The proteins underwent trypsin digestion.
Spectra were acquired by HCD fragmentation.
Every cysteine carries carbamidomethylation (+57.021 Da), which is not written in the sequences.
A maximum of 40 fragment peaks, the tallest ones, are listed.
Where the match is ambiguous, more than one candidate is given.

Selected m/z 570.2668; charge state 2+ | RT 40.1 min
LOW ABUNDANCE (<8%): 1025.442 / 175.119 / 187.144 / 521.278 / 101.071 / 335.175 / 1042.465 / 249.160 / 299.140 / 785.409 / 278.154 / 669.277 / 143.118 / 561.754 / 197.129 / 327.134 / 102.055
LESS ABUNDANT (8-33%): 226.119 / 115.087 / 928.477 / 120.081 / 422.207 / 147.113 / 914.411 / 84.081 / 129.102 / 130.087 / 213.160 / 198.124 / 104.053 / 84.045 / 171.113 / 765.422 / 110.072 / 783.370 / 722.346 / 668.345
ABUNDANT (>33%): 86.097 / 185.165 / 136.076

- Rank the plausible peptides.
  1) PQMDFVSGMK | almost certain

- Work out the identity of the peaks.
  y1 147.113, y2 278.154, y3 335.175, y4 422.207, y5 521.278, y6 668.345, y7 783.370, y8 914.411, y9 1042.465, b2 226.119, y1-H2O 129.102, y1-NH3 130.087, y9-NH3 1025.442, a2 198.124, precursor-NH3^2+ 561.754, Imm-Q-NH3 84.045, Imm-K-NH3 84.081, Imm-Q 101.071, Imm-M 104.053, Imm-F 120.081

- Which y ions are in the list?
  y1, y2, y3, y4, y5, y6, y7, y8 and y9.

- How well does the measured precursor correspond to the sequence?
  By calculation the m/z is 570.2648, which means an error of +3.5 ppm.